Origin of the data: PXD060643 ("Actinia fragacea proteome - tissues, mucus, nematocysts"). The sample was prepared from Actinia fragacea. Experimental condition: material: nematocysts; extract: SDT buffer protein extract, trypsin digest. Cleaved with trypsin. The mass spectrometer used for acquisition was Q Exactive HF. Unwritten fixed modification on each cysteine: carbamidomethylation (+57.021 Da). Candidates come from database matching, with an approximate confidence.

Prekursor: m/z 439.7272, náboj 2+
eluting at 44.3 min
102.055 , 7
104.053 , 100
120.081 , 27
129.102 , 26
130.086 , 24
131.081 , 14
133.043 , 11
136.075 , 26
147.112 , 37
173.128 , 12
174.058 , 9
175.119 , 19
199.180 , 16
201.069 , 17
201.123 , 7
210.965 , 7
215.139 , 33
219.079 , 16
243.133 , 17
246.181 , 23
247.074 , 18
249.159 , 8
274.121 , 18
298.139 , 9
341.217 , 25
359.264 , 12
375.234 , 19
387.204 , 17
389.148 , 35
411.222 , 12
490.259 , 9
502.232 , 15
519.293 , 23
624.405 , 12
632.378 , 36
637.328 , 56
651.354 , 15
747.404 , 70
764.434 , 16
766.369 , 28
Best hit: MDLCLVK
Assignment confidence: 0.99
Calculated monoisotopic mass: 877.4401 Da
Matched intensity: 54%
Bonds covered: 6 of 6
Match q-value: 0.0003
Residues the ladder does not order: none
Interpreted peaks: 104.053 (immonium M), 129.102 (y1-H2O), 130.086 (y1-NH3), 133.043 (immonium C(cam)), 147.112 (y1), 219.079 (a2), 246.181 (y2), 247.074 (b2), 274.121 (internal-LC), 359.264 (y3), 387.204 (internal-LCL), 389.148 (internal-DLC), 502.232 (internal-DLCL), 519.293 (y4), 632.378 (y5), 747.404 (y6)